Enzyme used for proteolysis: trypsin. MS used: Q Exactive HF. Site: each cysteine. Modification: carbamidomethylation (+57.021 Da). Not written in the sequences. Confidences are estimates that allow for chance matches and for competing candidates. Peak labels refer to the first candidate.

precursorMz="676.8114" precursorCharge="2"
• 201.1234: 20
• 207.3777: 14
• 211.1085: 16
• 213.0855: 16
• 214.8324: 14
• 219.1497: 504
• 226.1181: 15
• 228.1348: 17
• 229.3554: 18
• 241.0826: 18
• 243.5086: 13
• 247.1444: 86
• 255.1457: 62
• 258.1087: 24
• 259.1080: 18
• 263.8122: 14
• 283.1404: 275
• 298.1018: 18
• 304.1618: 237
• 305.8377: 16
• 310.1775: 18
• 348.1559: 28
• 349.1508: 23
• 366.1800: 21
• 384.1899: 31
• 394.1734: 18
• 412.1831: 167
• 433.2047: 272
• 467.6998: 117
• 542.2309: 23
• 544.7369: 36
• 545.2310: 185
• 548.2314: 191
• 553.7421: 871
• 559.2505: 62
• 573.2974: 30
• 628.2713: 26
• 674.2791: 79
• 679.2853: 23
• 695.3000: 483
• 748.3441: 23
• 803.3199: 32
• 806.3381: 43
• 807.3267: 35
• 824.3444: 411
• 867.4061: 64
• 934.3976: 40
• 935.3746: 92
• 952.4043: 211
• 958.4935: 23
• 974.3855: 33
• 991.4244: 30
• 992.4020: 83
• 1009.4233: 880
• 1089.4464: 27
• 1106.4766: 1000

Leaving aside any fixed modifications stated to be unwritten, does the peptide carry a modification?
No, nothing to report.

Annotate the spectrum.
y2 +ER 304.1618, y3 +E 433.2047, y4 +D 548.2314, y5 +F 695.3000, y5++ 348.1559, y6 +E 824.3444, y7 +Q 952.4043, y8 +G 1009.4233, y9 +P 1106.4766, y9++ 553.7421, b2 +FV 247.1444, y6-H2O 806.3381, y7-H2O 934.3976, y7-NH3 935.3746, y7-H2O++ 467.6998, y8-NH3 992.4020, y9-NH3 1089.4464, y9-H2O++ 544.7369, y9-NH3++ 545.2310, a2 219.1497, internal QE 258.1087, internal PGQ 283.1404, internal PGQE 412.1831, internal PGQEF 559.2505, internal PGQEFD 674.2791

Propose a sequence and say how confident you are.
1. FVPGQEFDEER [0.99]

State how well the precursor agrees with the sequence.
Since the calculated m/z is 676.8095, the error works out to +2.8 ppm.

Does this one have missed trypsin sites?
None were missed.

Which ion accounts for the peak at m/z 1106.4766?
The signal at m/z 1106.4766 corresponds to y9, namely the last 9 residues (PGQEFDEER), charge 1+.

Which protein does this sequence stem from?
Fatty acid-binding protein, muscle (FABP1, A0A3G1T1H0), residues 64 to 74.